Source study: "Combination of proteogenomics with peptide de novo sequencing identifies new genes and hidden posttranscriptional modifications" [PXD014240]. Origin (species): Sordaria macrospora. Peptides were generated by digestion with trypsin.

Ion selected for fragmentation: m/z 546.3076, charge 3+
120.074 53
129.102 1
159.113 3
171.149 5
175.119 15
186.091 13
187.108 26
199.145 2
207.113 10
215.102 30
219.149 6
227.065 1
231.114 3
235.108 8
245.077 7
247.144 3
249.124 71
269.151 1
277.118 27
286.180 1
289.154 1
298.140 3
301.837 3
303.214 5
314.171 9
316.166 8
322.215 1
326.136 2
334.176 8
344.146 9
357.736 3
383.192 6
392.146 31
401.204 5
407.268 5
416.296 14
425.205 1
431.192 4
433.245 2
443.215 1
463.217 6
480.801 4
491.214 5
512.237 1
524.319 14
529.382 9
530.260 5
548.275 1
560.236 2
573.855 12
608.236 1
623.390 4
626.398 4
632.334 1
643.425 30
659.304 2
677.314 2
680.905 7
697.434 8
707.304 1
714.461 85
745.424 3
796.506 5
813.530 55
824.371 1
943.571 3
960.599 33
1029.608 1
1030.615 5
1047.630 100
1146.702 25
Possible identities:
1) FEDVVSFVANIIKR (confidence 99%)
PTMs: none | Elemental formula: C76H121N19O21 | Calculated monoisotopic mass: 1635.8984 Da | Error: +1.5 ppm | Bonds covered: 13 of 13 | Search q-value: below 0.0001 | Protein match: Uncharacterized protein (SMACR_03939, A0A8S9A350) | Taxon: Sordaria macrospora
Fragment matches: 175.12 is y1 | 303.21 is y2 | 416.30 is y3 | 529.38 is y4 | 643.43 is y5 | 322.22 is y5++ | 714.46 is y6 | 357.74 is y6++ | 813.53 is y7 | 407.27 is y7++ | 960.60 is y8 | 480.80 is y8++ | 1047.63 is y9 | 524.32 is y9++ | 1146.70 is y10 | 573.86 is y10++ | 623.39 is y11++ | 680.91 is y12++ | 745.42 is y13++ | 277.12 is b2 | 392.15 is b3 | 491.21 is b4 | 677.31 is b6 | 626.40 is y5-NH3 | 697.43 is y6-NH3 | 796.51 is y7-NH3 | 943.57 is y8-NH3 | 659.30 is b6-H2O | 249.12 is a2 | 463.22 is a4 | 159.11 is int VS-CO | 171.15 is int VV-CO | 187.11 is int VS | 199.15 is int VV | 207.11 is int SF-CO | 215.10 is int DV | 219.15 is int FV-CO | 227.07 is int ED-H2O | 235.11 is int SF | 245.08 is int ED | 247.14 is int FV | 314.17 is int DVV | 316.17 is int VSF-H2O | 326.14 is int EDV-H2O | 334.18 is int VSF | 344.15 is int EDV | 401.20 is int DVVS | 433.25 is int VVSF | 443.22 is int EDVV